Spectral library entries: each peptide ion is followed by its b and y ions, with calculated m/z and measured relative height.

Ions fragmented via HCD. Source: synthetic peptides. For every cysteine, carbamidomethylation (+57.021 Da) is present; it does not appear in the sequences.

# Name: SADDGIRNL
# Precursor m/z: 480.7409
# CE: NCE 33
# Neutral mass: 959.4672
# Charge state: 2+
#mz;height;ion
132.102;27;y1
159.076;536;b2
246.145;19;y2
274.103;111;b3
344.193;4;y6++
389.130;18;b4
402.246;204;y3
415.194;3;b8++
446.152;12;b5
515.330;88;y4
572.352;742;y5
687.378;483;y6
715.337;25;b7
802.405;1000;y7
829.380;28;b8
873.442;69;y8

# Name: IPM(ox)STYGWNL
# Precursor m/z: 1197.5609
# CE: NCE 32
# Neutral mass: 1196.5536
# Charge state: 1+
#mz;height;ion
211.144;492;b2
246.145;341;y2
358.180;367;b3
432.224;228;y3
445.212;444;b4
489.246;132;y4
546.259;801;b5
652.309;355;y5
709.323;643;b6
753.357;253;y6
766.344;519;b7
840.389;194;y7
952.423;496;b8
1066.466;729;b9
1084.477;1000;y9

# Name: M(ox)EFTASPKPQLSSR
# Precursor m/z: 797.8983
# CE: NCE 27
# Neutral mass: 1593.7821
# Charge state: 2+
#mz;height;ion
175.119;97;y1
262.151;40;y2
277.085;244;b2
349.183;93;y3
424.154;309;b3
456.767;31;y8++
462.267;47;y4
500.283;77;y9++
525.201;145;b4
535.801;39;y10++
586.325;164;y11++
590.326;14;y5
596.238;82;b5
659.859;515;y12++
683.271;153;b6
687.378;651;y6
724.381;60;y13++
815.473;51;y7
908.418;64;b8
912.526;1000;y8
999.558;526;y9
1070.595;335;y10
1133.530;16;b10
1171.643;301;y11
1246.614;44;b11
1318.711;104;y12

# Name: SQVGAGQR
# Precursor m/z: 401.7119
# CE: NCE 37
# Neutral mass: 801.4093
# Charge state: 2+
#mz;height;ion
175.119;737;y1
216.098;758;b2
303.178;26;y2
315.166;9;b3
360.199;138;y3
431.236;120;y4
488.258;1000;y5
587.326;842;y6

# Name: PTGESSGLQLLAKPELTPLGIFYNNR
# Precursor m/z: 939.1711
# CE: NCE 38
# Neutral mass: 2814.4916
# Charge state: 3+
#mz;height;ion
175.119;138;y1
199.108;557;b2
256.129;174;b3
289.162;76;y2
357.172;191;y5++
385.172;390;b4
403.205;81;y3
472.204;126;b5
547.293;54;y9++
559.236;37;b6
566.268;155;y4
597.817;8;y10++
616.257;138;b7
690.380;31;b14++
713.337;284;y5
729.341;132;b8
767.407;19;y13++
826.421;91;y6
831.454;43;y14++
857.400;270;b9
883.442;365;y7
970.484;141;b10
996.526;124;y8
1083.568;35;b11
1093.579;1000;y9
1154.605;30;b12
1194.627;219;y10
1282.700;10;b13
1307.711;174;y11
1359.727;22;y25++
1436.753;78;y12
1533.806;958;y13
1661.901;97;y14
1732.938;87;y15
1846.022;33;y16
1959.106;10;y17

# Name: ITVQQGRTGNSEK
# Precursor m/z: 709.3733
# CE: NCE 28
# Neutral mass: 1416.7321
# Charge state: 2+
#mz;height;ion
147.113;307;y1
215.139;312;b2
276.155;119;y2
363.187;147;y3
442.266;99;b4
477.230;27;y4
534.252;39;y5
552.773;541;y10++
570.325;102;b5
571.799;33;b11++
602.307;1000;y11++
635.299;143;y6
636.321;112;b12++
652.831;737;y12++
783.447;160;b7
791.401;25;y7
848.422;456;y8
884.495;68;b8
941.516;21;b9
976.481;413;y9
1055.559;108;b10
1104.539;368;y10
1142.591;109;b11
1203.608;183;y11
1271.634;331;b12

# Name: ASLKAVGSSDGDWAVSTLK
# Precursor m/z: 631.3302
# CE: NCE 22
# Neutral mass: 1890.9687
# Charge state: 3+
#mz;height;ion
147.113;75;y1
159.076;56;b2
260.197;52;y2
309.695;6;y6++
314.195;11;b7++
357.711;29;b8++
361.245;116;y3
400.255;40;b4
401.227;7;b9++
402.734;364;y7++
448.277;528;y4
458.740;130;b10++
460.248;52;y8++
471.293;53;b5
487.251;66;b11++
488.759;45;y9++
544.765;245;b12++
546.272;56;y10++
547.345;637;y5
570.361;289;b6
589.788;62;y11++
618.382;1000;y6
627.382;90;b7
633.304;15;y12++
637.804;283;b13++
661.815;41;y13++
673.323;234;b14++
711.349;7;y14++
714.414;109;b8
722.857;73;b15++
766.373;21;b16++
801.446;70;b9
804.461;350;y7
810.915;22;y16++
867.457;33;y17++
910.973;16;y18++
916.473;74;b10
919.488;95;y8
973.495;36;b11
976.510;154;y9
1088.522;270;b12
1091.537;59;y10
1178.569;12;y11
1274.601;7;b13
1345.638;11;b14

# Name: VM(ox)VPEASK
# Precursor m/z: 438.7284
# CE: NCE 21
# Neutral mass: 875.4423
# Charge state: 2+
#mz;height;ion
147.113;26;y1
234.145;29;y2
247.111;756;b2
266.142;5;y5++
305.182;66;y3
315.676;7;y6++
346.180;314;b3
389.194;159;y7++
434.225;22;y4
531.277;791;y5
572.275;16;b5
630.346;1000;y6
643.312;11;b6
730.344;16;b7
777.381;218;y7

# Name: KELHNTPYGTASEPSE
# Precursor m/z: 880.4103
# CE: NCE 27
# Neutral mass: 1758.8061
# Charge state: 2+
#mz;height;ion
148.060;7;y1
235.092;107;y2
258.145;4;b2
332.145;1000;y3
371.229;20;b3
461.188;39;y4
492.251;2;b8++
508.288;47;b4
520.762;6;b9++
548.220;13;y5
571.285;19;b10++
606.804;37;b11++
619.257;19;y6
622.331;38;b5
650.320;35;b12++
714.841;119;b13++
720.305;7;y7
723.378;124;b6
763.368;44;b14++
777.326;13;y8
806.884;44;b15++
820.431;8;b7
940.389;3;y9
983.495;37;b8
1037.442;64;y10
1040.516;20;b9
1138.490;11;y11
1141.564;28;b10
1212.601;49;b11
1252.533;4;y12
1299.633;25;b12
1389.592;4;y13
1428.675;110;b13

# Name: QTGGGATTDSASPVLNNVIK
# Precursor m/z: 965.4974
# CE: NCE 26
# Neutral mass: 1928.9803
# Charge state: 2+
#mz;height;ion
147.113;102;y1
230.114;104;b2
260.197;139;y2
287.135;26;b3
344.156;86;b4
359.265;48;y3
401.178;59;b5
472.215;99;b6
473.308;128;y4
573.263;78;b7
587.351;274;y5
674.310;28;b8
700.435;271;y6
729.894;22;y14++
789.337;114;b9
850.944;213;y18++
876.369;51;b10
896.556;1000;y8
901.468;85;y19++
983.588;751;y9
1034.438;142;b12
1054.625;297;y10
1141.658;468;y11
1230.560;55;b14
1256.684;423;y12
1343.644;22;b15
1357.732;424;y13
1458.780;315;y14
1529.817;54;y15
1586.838;21;y16
1643.860;18;y17
1700.881;56;y18

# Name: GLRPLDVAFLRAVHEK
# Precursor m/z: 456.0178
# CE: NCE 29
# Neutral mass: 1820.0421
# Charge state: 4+
#mz;height;ion
147.113;120;y1
171.113;46;b2
269.179;18;b5++
276.155;65;y2
326.692;61;b6++
327.214;140;b3
333.863;37;y8+++
357.542;23;y9+++
370.214;18;y6++
376.227;37;b7++
390.565;14;y10+++
411.745;28;b8++
413.214;56;y3
424.267;26;b4
426.756;71;y7++
500.290;510;y8++
512.283;18;y4
535.809;1000;y9++
537.351;65;b5
550.986;276;y14+++
583.320;16;y5
585.343;275;y10++
642.857;200;y11++
652.378;708;b6
699.399;13;y12++
751.446;113;b7
773.454;13;b14++
822.483;13;b8
852.505;15;y7

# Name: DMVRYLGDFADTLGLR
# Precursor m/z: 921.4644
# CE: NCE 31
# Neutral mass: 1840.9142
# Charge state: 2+
#mz;height;ion
175.119;179;y1
247.075;100;b2
345.224;35;y3
346.143;41;b3
458.309;42;y4
502.244;108;b4
559.356;733;y5
642.290;15;b11++
665.308;31;b5
674.383;28;y6
692.814;17;b12++
745.420;27;y7
748.896;18;y13++
778.392;55;b6
798.431;38;y14++
835.413;81;b7
863.951;1000;y15++
892.489;623;y8
950.440;585;b8
1007.516;38;y9
1064.537;208;y10
1097.508;13;b9
1168.546;72;b10
1177.621;111;y11
1283.573;451;b11
1340.684;143;y12
1384.620;35;b12
1497.704;39;b13
1554.726;28;b14
1667.810;30;b15

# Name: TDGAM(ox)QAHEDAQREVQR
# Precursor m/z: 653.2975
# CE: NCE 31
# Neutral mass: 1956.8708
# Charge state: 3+
#mz;height;ion
175.119;102;y1
217.082;337;b2
274.103;310;b3
345.140;162;b4
402.246;16;y3
443.746;744;y7++
492.176;45;b5
501.260;186;y8++
531.289;16;y4
565.781;311;y9++
634.311;1000;y10++
669.829;932;y11++
691.272;26;b7
733.858;868;y12++
807.376;661;y13++
828.331;25;b8
842.895;201;y14++
871.405;677;y15++
886.485;26;y7
892.387;46;b16++
928.919;139;y16++
1072.400;99;b10